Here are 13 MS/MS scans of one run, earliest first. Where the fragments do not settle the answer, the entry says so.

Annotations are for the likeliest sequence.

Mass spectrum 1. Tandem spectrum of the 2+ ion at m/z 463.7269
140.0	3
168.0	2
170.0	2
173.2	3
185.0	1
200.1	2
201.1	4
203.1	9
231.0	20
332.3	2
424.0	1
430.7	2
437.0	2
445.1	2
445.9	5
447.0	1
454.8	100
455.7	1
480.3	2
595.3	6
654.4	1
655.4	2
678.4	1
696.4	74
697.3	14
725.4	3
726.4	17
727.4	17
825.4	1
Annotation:
595.3  y(5)+
696.4  y(6)+
231.0  b(2)+
203.1  a(2)+
454.8  precursor-H2O++
697.3  y(6)+ isotope
Call: TETN[Deamidated]GIYK (prob. 98%)
Calculated mass: 925.4393 Da; Explained intensity: 74%

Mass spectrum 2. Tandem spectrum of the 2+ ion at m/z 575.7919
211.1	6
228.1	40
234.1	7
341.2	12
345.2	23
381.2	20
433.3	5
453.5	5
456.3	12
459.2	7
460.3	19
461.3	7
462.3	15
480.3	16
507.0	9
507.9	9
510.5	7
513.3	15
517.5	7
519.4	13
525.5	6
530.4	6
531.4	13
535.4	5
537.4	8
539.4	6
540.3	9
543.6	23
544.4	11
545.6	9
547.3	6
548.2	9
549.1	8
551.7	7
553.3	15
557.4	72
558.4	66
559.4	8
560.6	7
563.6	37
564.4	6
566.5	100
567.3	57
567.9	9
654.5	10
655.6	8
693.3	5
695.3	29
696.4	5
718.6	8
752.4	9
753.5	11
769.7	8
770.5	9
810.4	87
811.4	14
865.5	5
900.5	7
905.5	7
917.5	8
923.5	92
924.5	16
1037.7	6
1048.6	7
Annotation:
234.1  y(2)+
381.2  y(3)+
480.3  y(4)+
695.3  y(6)+
810.4  y(7)+
923.5  y(8)+
1037.7  y(9)+
519.4  y(9)++
228.1  b(2)+
341.2  b(3)+
456.3  b(4)+
770.5  b(7)+
917.5  b(8)+
564.4  y(5)-NH3+
905.5  y(8)-H2O+
211.1  b(2)-NH3+
553.3  b(5)-NH3+
752.4  b(7)-H2O+
753.5  b(7)-NH3+
900.5  b(8)-NH3+
462.3  y(8)++ or y(4)-H2O+
566.5  precursor-H2O++
696.4  y(6)+ isotope
811.4  y(7)+ isotope
924.5  y(8)+ isotope
Call: LNIN[Deamidated]NTVM[Oxidation]SK (prob. 95%)
Calculated mass: 1149.5700 Da; Explained intensity: 51%

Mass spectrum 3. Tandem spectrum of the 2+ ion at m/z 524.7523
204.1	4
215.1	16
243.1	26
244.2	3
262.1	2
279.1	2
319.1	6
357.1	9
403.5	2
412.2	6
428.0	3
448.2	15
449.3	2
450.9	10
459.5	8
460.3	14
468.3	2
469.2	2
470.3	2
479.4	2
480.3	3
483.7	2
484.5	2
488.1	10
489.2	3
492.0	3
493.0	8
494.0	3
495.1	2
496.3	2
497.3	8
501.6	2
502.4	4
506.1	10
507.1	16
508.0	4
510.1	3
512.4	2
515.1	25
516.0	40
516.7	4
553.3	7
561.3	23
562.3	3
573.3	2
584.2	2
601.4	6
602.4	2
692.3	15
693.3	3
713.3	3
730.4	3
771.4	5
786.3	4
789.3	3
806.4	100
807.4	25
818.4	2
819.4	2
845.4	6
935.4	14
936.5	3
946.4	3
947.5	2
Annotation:
204.1  y(2)+
319.1  y(3)+
448.2  y(4)+
561.3  y(5)+
692.3  y(6)+
806.4  y(7)+
935.4  y(8)+
243.1  b(2)+
357.1  b(3)+
488.1  b(4)+
601.4  b(5)+
730.4  b(6)+
845.4  b(7)+
789.3  y(7)-NH3+
584.2  b(5)-NH3+
713.3  b(6)-NH3+
215.1  a(2)+
460.3  a(4)+
573.3  a(5)+
516.0  precursor-H2O++
449.3  y(4)+ isotope
489.2  b(4)+ isotope
562.3  y(5)+ isotope
602.4  b(5)+ isotope
693.3  y(6)+ isotope
807.4  y(7)+ isotope
936.5  y(8)+ isotope
Call: IENMIEN[Deamidated]GK (prob. 99%)
Calculated mass: 1047.4907 Da; Explained intensity: 67%

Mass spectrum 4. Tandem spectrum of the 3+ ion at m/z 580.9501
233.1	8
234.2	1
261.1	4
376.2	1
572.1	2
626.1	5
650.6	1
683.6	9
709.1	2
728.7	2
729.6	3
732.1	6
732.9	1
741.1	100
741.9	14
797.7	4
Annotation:
626.1  y(11)++
683.6  y(12)++
741.1  y(13)++
261.1  b(2)+
376.2  b(3)+
732.1  y(13)-H2O++
233.1  a(2)+
Call: FIDN[Deamidated]GIGM[Oxidation]TEEEIKK (prob. 80%)

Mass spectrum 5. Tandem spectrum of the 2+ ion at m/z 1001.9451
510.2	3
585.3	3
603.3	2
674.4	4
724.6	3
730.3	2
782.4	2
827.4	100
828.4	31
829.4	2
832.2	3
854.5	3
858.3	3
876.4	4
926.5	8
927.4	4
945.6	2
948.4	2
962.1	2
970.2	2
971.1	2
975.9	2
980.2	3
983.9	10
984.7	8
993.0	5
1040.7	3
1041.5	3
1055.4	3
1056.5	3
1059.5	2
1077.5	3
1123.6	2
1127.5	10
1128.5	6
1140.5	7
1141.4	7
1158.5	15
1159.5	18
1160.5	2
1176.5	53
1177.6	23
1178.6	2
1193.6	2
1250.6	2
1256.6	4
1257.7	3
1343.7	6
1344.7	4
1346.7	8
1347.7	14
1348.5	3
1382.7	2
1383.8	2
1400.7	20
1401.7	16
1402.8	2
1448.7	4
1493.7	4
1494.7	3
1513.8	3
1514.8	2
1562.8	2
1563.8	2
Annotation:
510.2  y(4)+
827.4  y(7)+
926.5  y(8)+
1040.7  y(9)+
1127.5  y(10)+
1343.7  y(12)+
1400.7  y(13)+
1513.8  y(14)+
603.3  b(6)+
876.4  b(9)+
1077.5  b(11)+
1176.5  b(12)+
1493.7  b(15)+
1382.7  y(13)-H2O+
585.3  b(6)-H2O+
858.3  b(9)-H2O+
1059.5  b(11)-H2O+
1158.5  b(12)-H2O+
1159.5  b(12)-NH3+
993.0  precursor-H2O++
828.4  y(7)+ isotope
927.4  y(8)+ isotope
1128.5  y(10)+ isotope
1160.5  b(12)-NH3+ isotope
1177.6  b(12)+ isotope
1344.7  y(12)+ isotope
1383.8  y(13)-H2O+ isotope
1401.7  y(13)+ isotope
1494.7  b(15)+ isotope
1514.8  y(14)+ isotope
Call: N[Deamidated]GESTIGSESNVPGYDTFK (prob. 95%)
Calculated mass: 2001.8803 Da; Explained intensity: 74%

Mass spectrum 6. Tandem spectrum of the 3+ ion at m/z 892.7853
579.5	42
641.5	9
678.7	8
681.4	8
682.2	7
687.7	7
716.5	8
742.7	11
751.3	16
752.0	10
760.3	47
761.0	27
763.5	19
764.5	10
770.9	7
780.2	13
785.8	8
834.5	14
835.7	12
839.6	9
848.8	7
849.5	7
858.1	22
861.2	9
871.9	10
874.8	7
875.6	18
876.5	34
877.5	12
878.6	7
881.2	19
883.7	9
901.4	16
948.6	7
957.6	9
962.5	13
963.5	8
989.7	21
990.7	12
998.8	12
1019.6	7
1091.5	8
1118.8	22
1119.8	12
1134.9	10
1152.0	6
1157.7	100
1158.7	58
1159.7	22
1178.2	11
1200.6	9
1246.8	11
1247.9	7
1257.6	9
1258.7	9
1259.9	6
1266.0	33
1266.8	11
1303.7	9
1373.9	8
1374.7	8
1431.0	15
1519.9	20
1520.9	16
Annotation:
763.5  y(7)+
876.5  y(8)+
989.7  y(9)+
1157.7  y(11)+
579.5  y(11)++
1373.9  y(13)+
687.7  y(13)++
1431.0  y(14)+
780.2  y(16)++
858.1  y(18)++
998.8  y(21)++
1091.5  y(23)++
1134.9  y(24)++
1178.2  y(25)++
785.8  y(25)+++
681.4  b(7)+
849.5  b(9)+
962.5  b(10)+
1019.6  b(11)+
1118.8  b(12)+
1246.8  b(14)+
1303.7  b(15)+
1519.9  b(17)+
760.3  b(17)++
901.4  b(20)++
957.6  b(21)++
1152.0  b(25)++
1266.0  b(27)++
948.6  b(21)-H2O++
764.5  y(7)+ isotope
877.5  y(8)+ isotope
963.5  b(10)+ isotope
990.7  y(9)+ isotope
1119.8  b(12)+ isotope
1158.7  y(11)+ isotope
1247.9  b(14)+ isotope
1374.7  y(13)+ isotope
1520.9  b(17)+ isotope
Call: SAYSSGKPAIGVGAGN[Deamidated]TPAIIDDSADIK (prob. 95%)
Calculated mass: 2675.3290 Da; Explained intensity: 70%

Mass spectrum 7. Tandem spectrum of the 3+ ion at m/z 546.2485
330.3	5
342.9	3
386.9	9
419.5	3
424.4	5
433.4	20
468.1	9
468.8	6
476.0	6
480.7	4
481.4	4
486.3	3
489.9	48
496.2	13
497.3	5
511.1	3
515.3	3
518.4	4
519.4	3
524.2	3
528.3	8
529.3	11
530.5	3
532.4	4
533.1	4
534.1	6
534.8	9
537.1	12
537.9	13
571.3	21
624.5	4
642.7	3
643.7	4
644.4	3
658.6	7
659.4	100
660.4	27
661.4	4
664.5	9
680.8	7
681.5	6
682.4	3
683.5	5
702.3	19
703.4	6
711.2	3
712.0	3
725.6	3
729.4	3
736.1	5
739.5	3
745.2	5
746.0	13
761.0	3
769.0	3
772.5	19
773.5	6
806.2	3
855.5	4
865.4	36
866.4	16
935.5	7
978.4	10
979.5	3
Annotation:
496.2  y(4)+
659.4  y(5)+
772.5  y(6)+
386.9  y(6)++
935.5  y(7)+
486.3  b(4)+
702.3  b(6)+
865.4  b(7)+
433.4  b(7)++
978.4  b(8)+
489.9  b(8)++
571.3  b(9)++
664.5  b(11)++
746.0  b(12)++
468.1  y(7)++ or b(4)-H2O+
497.3  y(4)+ isotope
660.4  y(5)+ isotope
703.4  b(6)+ isotope
773.5  y(6)+ isotope
866.4  b(7)+ isotope
979.5  b(8)+ isotope
Call: NHYASEYIYN[Deamidated]AYK (prob. 95%)
Calculated mass: 1635.7205 Da; Explained intensity: 66%

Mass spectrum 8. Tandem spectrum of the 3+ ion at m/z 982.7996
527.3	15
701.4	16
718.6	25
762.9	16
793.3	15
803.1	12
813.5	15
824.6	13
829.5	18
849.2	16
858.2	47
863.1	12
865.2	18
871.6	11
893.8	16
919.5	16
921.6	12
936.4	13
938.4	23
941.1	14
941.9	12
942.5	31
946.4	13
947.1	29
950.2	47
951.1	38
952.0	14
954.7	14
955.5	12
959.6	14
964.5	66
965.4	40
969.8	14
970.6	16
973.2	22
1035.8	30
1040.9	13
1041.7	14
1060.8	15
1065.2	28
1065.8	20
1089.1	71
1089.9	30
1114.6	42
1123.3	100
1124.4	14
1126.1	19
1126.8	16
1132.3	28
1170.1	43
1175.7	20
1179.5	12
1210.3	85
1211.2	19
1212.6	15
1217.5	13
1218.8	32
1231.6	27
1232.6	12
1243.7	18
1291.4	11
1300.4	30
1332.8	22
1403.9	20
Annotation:
718.6  y(6)+
959.6  y(8)+
1332.8  y(11)+
1403.9  y(12)+
858.2  y(15)++
893.8  y(16)++
1123.3  y(20)++
1210.3  y(21)++
527.3  b(5)+
701.4  b(6)+
1231.6  b(11)+
1114.6  b(20)++
1179.5  b(21)++
1243.7  b(22)++
1300.4  b(23)++
813.5  y(7)-H2O+
863.1  b(16)-H2O++
1170.1  b(21)-H2O++
1291.4  b(23)-H2O++
1232.6  b(11)+ isotope
Call: NQNAVC[Propionamide]PM[Oxidation]TNAPTLAEDEQLEELSIK isolated at M+1 (prob. 85%)
Calculated mass: 2944.3794 Da; Explained intensity: 38%

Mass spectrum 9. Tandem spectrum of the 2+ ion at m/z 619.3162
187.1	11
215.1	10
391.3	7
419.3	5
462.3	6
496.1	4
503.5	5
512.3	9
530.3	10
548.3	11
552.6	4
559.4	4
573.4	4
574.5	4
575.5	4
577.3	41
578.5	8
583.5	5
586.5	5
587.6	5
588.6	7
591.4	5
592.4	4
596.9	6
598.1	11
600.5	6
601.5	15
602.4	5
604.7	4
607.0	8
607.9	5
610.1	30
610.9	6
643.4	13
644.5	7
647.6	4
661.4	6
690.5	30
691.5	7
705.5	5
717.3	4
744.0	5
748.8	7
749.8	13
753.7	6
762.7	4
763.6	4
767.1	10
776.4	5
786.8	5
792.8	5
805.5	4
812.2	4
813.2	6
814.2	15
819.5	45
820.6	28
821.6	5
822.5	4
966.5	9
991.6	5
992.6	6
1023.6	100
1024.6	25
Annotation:
462.3  y(4)+
577.3  y(5)+
690.5  y(6)+
819.5  y(7)+
966.5  y(8)+
1023.6  y(9)+
512.3  y(9)++
215.1  b(2)+
419.3  b(4)+
548.3  b(5)+
661.4  b(6)+
776.4  b(7)+
559.4  y(5)-H2O+
530.3  b(5)-H2O+
643.4  b(6)-H2O+
187.1  a(2)+
391.3  a(4)+
610.1  precursor-H2O++
578.5  y(5)+ isotope
644.5  b(6)-H2O+ isotope
691.5  y(6)+ isotope
820.6  y(7)+ isotope
1024.6  y(9)+ isotope
Call: TIGFELN[Deamidated]GMVR (prob. 99%)
Calculated mass: 1236.6173 Da; Explained intensity: 64%

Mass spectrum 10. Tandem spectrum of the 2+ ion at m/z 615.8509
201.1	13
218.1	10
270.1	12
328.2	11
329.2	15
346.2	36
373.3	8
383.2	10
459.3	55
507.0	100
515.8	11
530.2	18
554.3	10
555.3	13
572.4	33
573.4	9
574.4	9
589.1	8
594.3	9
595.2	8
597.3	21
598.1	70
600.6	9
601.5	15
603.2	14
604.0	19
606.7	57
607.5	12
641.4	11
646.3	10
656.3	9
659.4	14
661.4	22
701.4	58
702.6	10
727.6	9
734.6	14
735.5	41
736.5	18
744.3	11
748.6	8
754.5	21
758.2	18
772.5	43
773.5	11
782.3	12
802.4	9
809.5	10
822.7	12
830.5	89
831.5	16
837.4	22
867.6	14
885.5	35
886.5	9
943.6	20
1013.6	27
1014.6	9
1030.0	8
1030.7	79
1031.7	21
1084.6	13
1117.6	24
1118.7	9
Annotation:
218.1  y(2)+
346.2  y(3)+
459.3  y(4)+
572.4  y(5)+
701.4  y(6)+
830.5  y(7)+
943.6  y(8)+
1030.7  y(9)+
1117.6  y(10)+
201.1  b(2)+
659.4  b(6)+
772.5  b(7)+
885.5  b(8)+
1013.6  b(9)+
1084.6  b(10)+
328.2  y(3)-H2O+
329.2  y(3)-NH3+
270.1  b(3)-H2O+
383.2  b(4)-H2O+
641.4  b(6)-H2O+
754.5  b(7)-H2O+
867.6  b(8)-H2O+
373.3  a(4)+
606.7  precursor-H2O++
573.4  y(5)+ isotope
702.6  y(6)+ isotope
773.5  b(7)+ isotope
831.5  y(7)+ isotope
886.5  b(8)+ isotope
1014.6  b(9)+ isotope
1031.7  y(9)+ isotope
1118.7  y(10)+ isotope
Call: ISSLEELLQAK (prob. 99%)
Calculated mass: 1229.6867 Da; Explained intensity: 58%; Termini: one end was not made by the enzyme

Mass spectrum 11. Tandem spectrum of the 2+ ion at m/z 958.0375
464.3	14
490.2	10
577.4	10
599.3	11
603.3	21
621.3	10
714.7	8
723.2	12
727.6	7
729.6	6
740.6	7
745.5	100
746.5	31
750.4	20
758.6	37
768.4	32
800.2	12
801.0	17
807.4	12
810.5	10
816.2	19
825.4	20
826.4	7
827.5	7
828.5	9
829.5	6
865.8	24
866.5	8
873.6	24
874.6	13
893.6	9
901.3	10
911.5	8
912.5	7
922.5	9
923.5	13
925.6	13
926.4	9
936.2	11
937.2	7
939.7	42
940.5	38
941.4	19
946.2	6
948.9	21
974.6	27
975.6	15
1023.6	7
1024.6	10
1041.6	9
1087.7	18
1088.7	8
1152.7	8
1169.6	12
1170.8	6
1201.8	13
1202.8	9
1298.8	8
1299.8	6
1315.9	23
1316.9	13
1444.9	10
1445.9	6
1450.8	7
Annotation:
464.3  y(4)+
577.4  y(5)+
745.5  y(7)+
873.6  y(8)+
974.6  y(9)+
1087.7  y(10)+
1201.8  y(11)+
1315.9  y(12)+
1444.9  y(13)+
723.2  y(13)++
758.6  y(14)++
816.2  y(15)++
865.8  y(16)++
901.3  y(17)++
599.3  b(6)+
827.5  b(8)+
1041.6  b(10)+
1169.6  b(11)+
1450.8  b(14)+
727.6  y(7)-H2O+
1298.8  y(12)-NH3+
810.5  b(8)-NH3+
922.5  b(9)-H2O+
923.5  b(9)-NH3+
1023.6  b(10)-H2O+
1024.6  b(10)-NH3+
1152.7  b(11)-NH3+
948.9  precursor-H2O++
746.5  y(7)+ isotope
874.6  y(8)+ isotope
975.6  y(9)+ isotope
1088.7  y(10)+ isotope
1170.8  b(11)+ isotope
1202.8  y(11)+ isotope
1299.8  y(12)-NH3+ isotope
1316.9  y(12)+ isotope
1445.9  y(13)+ isotope
Call: IAVDAENNLTKPALGFIK isolated at M+1 (prob. 99%)
Calculated mass: 1913.0622 Da; Explained intensity: 61%

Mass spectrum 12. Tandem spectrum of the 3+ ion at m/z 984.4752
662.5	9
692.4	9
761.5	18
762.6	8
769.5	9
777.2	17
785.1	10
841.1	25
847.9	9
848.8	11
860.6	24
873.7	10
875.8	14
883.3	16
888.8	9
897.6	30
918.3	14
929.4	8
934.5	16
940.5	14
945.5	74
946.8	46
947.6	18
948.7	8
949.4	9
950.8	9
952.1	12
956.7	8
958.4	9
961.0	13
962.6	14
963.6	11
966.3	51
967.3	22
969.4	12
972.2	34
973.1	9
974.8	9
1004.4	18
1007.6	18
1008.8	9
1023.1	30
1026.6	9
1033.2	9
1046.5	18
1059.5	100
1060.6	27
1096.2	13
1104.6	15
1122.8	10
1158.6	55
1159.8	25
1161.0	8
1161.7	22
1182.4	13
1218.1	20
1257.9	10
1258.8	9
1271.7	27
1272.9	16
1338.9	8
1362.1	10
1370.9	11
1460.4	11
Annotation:
945.5  y(8)+
1059.5  y(9)+
1158.6  y(10)+
1271.7  y(11)+
1046.5  y(19)++
1096.2  y(20)++
662.5  b(6)+
761.5  b(7)+
1007.6  b(9)+
841.1  b(16)++
897.6  b(17)++
946.8  b(18)++
1104.6  b(10)-H2O+
762.6  b(7)+ isotope
1060.6  y(9)+ isotope
1159.8  y(10)+ isotope
Call: VKDGDFVVFN[Deamidated]GDTGEVIVNPDEETINK (prob. 80%)

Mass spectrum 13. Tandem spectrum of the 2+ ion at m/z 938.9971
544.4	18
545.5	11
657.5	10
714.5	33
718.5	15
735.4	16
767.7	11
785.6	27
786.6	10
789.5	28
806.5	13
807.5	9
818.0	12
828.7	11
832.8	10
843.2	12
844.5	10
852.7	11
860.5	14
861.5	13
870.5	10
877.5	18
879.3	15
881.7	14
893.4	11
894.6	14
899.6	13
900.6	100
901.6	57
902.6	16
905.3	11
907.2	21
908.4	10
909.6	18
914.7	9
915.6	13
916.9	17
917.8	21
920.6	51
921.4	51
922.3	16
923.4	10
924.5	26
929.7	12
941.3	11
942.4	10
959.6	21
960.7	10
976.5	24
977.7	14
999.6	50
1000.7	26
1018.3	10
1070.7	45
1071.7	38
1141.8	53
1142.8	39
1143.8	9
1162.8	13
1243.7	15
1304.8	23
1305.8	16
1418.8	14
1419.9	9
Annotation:
544.4  y(5)+
657.5  y(6)+
714.5  y(7)+
785.6  y(8)+
900.6  y(9)+
999.6  y(10)+
1070.7  y(11)+
1141.8  y(12)+
1304.8  y(13)+
1418.8  y(14)+
735.4  b(6)+
806.5  b(7)+
877.5  b(8)+
976.5  b(9)+
718.5  b(6)-NH3+
860.5  b(8)-NH3+
959.6  b(9)-NH3+
929.7  precursor-H2O++
786.6  y(8)+ isotope
901.6  y(9)+ isotope
960.7  b(9)-NH3+ isotope
977.7  b(9)+ isotope
1000.7  y(10)+ isotope
1071.7  y(11)+ isotope
1142.8  y(12)+ isotope
1305.8  y(13)+ isotope
1419.9  y(14)+ isotope
Call: IVNMNYAAVDAGINALVK isolated at M+1 (prob. 65%) / IVN[Deamidated]MNYAAVDAGINALVK (prob. 10%) / IVNMN[Deamidated]YAAVDAGINALVK (prob. 5%)

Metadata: Sample source (organism): Clostridioides difficile 630. Recorded for this sample: strain: 630Δerm; material: cells; extract: cytosolic protein fraction; medium: brain heart infusion (BHI) complex medium; time: late exponential phase; internal standard: 15N-labelled cells grown on 15N-CDCM. Protease for the digest: trypsin. Acquisition: CID on LTQ Orbitrap Velos. Expect fragment mass errors of up to 0.5 m/z.